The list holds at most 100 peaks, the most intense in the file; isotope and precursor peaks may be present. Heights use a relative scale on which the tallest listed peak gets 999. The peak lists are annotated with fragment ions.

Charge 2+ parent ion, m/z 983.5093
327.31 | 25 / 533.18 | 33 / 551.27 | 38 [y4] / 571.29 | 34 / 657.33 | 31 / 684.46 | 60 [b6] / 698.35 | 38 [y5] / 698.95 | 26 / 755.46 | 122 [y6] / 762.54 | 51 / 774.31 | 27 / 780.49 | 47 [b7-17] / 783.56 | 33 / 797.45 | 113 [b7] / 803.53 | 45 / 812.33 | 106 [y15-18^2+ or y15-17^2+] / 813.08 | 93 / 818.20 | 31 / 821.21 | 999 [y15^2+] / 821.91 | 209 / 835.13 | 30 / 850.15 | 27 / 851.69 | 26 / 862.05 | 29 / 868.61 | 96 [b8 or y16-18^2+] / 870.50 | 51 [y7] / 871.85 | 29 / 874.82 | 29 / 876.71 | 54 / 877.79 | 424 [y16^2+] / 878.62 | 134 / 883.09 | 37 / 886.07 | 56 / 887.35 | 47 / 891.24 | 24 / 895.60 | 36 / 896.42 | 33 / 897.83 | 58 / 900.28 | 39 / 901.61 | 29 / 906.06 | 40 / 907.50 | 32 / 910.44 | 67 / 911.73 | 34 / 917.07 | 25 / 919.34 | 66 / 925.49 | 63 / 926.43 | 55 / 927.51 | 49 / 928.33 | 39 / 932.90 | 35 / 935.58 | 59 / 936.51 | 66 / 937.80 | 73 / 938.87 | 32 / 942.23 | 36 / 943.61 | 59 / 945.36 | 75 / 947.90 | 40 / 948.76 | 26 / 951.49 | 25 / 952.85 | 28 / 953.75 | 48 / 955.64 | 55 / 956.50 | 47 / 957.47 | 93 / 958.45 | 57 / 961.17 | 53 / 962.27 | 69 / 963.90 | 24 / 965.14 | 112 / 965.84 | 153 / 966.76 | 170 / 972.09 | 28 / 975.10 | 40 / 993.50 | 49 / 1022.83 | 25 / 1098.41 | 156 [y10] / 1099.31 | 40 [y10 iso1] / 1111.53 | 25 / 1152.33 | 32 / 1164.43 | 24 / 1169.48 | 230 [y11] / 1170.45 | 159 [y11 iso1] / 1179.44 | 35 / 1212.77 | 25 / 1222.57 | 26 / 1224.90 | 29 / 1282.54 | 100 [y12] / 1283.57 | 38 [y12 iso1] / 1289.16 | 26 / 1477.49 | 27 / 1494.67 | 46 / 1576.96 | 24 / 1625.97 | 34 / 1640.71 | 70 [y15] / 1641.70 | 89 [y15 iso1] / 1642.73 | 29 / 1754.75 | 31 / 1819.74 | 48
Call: VILPNFLANGGDGFQM[+31.9898]IK
Confidence: 0.85
Modifications: dioxidation on M16 | Bonds covered: 9 of 17 | From protein: 5'-nucleotidase (NT5E, P21589) | Residues: 495-512 | Organism: Homo sapiens

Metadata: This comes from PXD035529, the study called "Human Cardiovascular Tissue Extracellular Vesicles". Sample details: organism: Homo sapiens; material: carotid artery tissue extracellular vesicles. Digest: trypsin. How were the spectra acquired? On Orbitrap Fusion Lumos, using CID. MS2 resolution: low (0.5 m/z tolerance).